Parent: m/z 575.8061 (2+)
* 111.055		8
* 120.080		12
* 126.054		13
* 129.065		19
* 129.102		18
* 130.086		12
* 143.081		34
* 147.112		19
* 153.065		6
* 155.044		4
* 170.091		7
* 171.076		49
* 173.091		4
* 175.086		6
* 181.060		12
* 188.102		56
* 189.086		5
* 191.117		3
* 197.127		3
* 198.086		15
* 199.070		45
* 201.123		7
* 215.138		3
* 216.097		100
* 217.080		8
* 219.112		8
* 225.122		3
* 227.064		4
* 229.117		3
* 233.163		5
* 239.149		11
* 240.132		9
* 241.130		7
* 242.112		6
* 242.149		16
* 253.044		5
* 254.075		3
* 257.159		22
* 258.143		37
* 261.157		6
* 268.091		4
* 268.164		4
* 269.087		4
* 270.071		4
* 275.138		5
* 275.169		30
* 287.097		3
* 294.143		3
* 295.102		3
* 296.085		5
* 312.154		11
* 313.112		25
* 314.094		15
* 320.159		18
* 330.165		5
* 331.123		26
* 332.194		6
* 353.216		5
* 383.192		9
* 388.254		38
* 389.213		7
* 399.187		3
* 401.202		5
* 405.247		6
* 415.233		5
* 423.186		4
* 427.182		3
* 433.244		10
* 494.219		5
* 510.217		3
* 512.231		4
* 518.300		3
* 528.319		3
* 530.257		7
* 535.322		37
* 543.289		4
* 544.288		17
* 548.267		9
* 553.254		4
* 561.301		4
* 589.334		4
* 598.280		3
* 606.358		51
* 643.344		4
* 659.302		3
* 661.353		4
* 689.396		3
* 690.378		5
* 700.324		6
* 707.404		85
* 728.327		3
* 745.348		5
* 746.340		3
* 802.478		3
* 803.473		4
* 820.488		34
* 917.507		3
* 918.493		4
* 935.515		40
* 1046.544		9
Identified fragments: 147.112 y1 +K; 275.169 y2 +Q; 388.254 y3 +L; 535.322 y4 +F; 606.358 y5 +A; 707.404 y6 +T; 820.488 y7 +L; 935.515 y8 +D; 216.097 b2 +NT; 331.123 b3 +D; 129.102 y1-H2O; 130.086 y1-NH3; 257.159 y2-H2O; 258.143 y2-NH3; 518.300 y4-NH3; 589.334 y5-NH3; 689.396 y6-H2O; 690.378 y6-NH3; 802.478 y7-H2O; 917.507 y8-H2O; 918.493 y8-NH3; 198.086 b2-H2O; 199.070 b2-NH3; 313.112 b3-H2O; 314.094 b3-NH3; 427.182 b4-NH3; 598.280 b6-H2O; 745.348 b7-H2O; 188.102 a2; 173.091 int(TA); 189.086 int(TD-CO); 191.117 int(AF-CO); 197.127 int(LT-H2O); 201.123 int(DL-CO); 215.138 int(LT); 217.080 int(TD); 219.112 int(AF); 229.117 int(DL); 233.163 int(FL-CO); 242.149 int(LQ); 261.157 int(FL); 312.154 int(TDL-H2O); 320.159 int(TAF); 330.165 int(TDL); 332.194 int(AFL); 401.202 int(DLTA); 433.244 int(LTAF); 120.080 immonium F
Suggested sequence: NTDLTAFLQK [very high, 99%]
Monoisotopic mass: 1149.6030 Da
Precursor mass error: -4.6 ppm
Explained intensity: 70%
Cleavages seen: 8 of 9
Protein's organism: Homo sapiens

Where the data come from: The biological material was derived from Homo sapiens. Tandem mass spectra were obtained by HCD.